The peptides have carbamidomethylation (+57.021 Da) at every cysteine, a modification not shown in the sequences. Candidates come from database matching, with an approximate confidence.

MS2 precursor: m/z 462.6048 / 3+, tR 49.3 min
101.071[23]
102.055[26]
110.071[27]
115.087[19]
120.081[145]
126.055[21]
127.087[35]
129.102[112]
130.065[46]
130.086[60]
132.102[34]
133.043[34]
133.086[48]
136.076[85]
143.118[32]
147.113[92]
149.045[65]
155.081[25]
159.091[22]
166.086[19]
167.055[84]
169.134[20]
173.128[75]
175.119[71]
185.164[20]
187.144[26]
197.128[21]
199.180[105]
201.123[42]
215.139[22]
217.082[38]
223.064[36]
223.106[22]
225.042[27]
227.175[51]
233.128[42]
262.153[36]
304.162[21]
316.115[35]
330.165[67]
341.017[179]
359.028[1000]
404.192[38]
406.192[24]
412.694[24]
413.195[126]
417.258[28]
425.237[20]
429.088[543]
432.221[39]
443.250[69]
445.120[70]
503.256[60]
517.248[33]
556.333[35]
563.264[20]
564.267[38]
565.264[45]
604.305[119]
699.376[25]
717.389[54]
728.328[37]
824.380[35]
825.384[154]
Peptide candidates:
- IISELILTAQER (90%)
Chemical formula: C61H108N16O20
Calculated monoisotopic mass: 1384.7926 Da
Precursor mass error: -0.0 ppm
Matched intensity: 15%
Cleavages seen: 9 of 11
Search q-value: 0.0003
Protein match: Far upstream element-binding protein 3 (FUBP3, Q96I24)
Organism: Homo sapiens
Specificity: one end was not made by the enzyme
Residues whose order the peaks leave open: S3-E4
Peak identities:
101.071[23] [imm(Q)]
102.055[26] [imm(E)]
110.071[27] [unassigned]
115.087[19] [unassigned]
120.081[145] [unassigned]
126.055[21] [unassigned]
127.087[35] [unassigned]
129.102[112] [unassigned]
130.065[46] [unassigned]
130.086[60] [unassigned]
132.102[34] [unassigned]
133.043[34] [unassigned]
133.086[48] [unassigned]
136.076[85] [unassigned]
143.118[32] [unassigned]
147.113[92] [unassigned]
149.045[65] [unassigned]
155.081[25] [unassigned]
159.091[22] [unassigned]
166.086[19] [unassigned]
167.055[84] [unassigned]
169.134[20] [unassigned]
173.128[75] [unassigned]
175.119[71] [y1]
185.164[20] [unassigned]
187.144[26] [unassigned]
197.128[21] [unassigned]
199.180[105] [a2]
201.123[42] [unassigned]
215.139[22] [unassigned]
217.082[38] [unassigned]
223.064[36] [unassigned]
223.106[22] [unassigned]
225.042[27] [unassigned]
227.175[51] [b2]
233.128[42] [unassigned]
262.153[36] [unassigned]
304.162[21] [y2]
316.115[35] [unassigned]
330.165[67] [unassigned]
341.017[179] [unassigned]
359.028[1000] [unassigned]
404.192[38] [unassigned]
406.192[24] [unassigned]
412.694[24] [unassigned]
413.195[126] [unassigned]
417.258[28] [unassigned]
425.237[20] [b4-18]
429.088[543] [unassigned]
432.221[39] [y3]
443.250[69] [b4]
445.120[70] [unassigned]
503.256[60] [y4]
517.248[33] [unassigned]
556.333[35] [b5]
563.264[20] [unassigned]
564.267[38] [unassigned]
565.264[45] [unassigned]
604.305[119] [y5]
699.376[25] [y6-18]
717.389[54] [y6]
728.328[37] [unassigned]
824.380[35] [unassigned]
825.384[154] [unassigned]

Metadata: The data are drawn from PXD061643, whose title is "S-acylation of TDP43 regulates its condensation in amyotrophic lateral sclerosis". The sample was sourced from Homo sapiens. The sample: strain: SH-SY5Y; material: cells; genotype: TurboID-TDP43 C244A mutant; extract: streptavidin pull-down. Proteins were proteolysed with trypsin. These are HCD spectra acquired on Q Exactive.